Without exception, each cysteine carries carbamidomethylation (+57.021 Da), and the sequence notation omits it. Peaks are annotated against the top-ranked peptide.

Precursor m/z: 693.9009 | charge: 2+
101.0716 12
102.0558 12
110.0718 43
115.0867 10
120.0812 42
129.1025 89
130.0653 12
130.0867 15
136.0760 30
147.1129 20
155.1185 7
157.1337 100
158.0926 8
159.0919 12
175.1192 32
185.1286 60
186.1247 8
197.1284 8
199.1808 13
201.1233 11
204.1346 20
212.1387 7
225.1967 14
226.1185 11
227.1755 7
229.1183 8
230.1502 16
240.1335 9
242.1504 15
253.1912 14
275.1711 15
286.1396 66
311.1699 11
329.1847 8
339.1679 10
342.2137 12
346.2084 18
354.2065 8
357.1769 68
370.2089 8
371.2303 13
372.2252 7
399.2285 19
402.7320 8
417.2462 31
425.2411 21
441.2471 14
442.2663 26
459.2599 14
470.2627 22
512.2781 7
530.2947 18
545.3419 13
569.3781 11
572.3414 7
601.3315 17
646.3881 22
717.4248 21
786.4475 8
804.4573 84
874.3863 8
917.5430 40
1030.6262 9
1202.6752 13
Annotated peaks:
  129.1025 y1-18
  130.0867 y1-17
  147.1129 y1
  157.1337 a2
  185.1286 b2
  186.1247 y2-18
  199.1808 int. LI-28
  201.1233 int. IS
  204.1346 y2
  212.1387 int. TK-18
  227.1755 int. LI
  229.1183 int. DL
  230.1502 int. TK
  242.1504 b3
  275.1711 y3
  286.1396 int. LGD
  329.1847 y4-17
  339.1679 b4-18
  342.2137 int. KAAA
  346.2084 y4
  357.1769 b4
  372.2252 int. ATKA
  402.7320 y9^2
  417.2462 y5
  442.2663 a5
  470.2627 b5
  545.3419 y6
  646.3881 y7
  717.4248 y8
  786.4475 y9-18
  804.4573 y9
  917.5430 y10
  1030.6262 y11
  1202.6752 y13
Match: ALGDLISATKAAAGK [99%]
Precursor error: -0.4 ppm
Explained intensity: 66%
Cleavages seen: 13 of 14
Source protein: Talin-1 (TLN1, Q9Y490)
Species: Homo sapiens
Measured neutral mass: 1385.787 Da

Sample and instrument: Organism of origin: Homo sapiens. Conditions of this sample: material: peripheral blood mononuclear cells; treatment: untreated control; extract: cytoplasmic proteins; method: LC-MS/MS, Q Exactive. Peptides were generated by digestion with trypsin. Ion dissociation was performed by HCD.